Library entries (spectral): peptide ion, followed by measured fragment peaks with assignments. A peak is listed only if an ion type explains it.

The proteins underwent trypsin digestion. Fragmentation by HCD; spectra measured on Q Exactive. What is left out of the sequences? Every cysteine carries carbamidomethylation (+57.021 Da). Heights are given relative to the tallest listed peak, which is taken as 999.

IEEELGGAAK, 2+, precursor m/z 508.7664
• 102.06;256 [imm E]
• 129.10;747 [y1-H2O]
• 130.09;207 [y1-NH3]
• 147.11;393 [y1]
• 215.14;908 [a2]
• 218.15;232 [y2]
• 243.13;652 [b2]
• 346.21;165 [y4]
• 403.23;486 [y5]
• 516.31;413 [y6]
• 645.36;237 [y7]
• 756.39;367 [y8-H2O]
• 774.40;999 [y8]
• 903.45;827 [y9]
Reliability: confident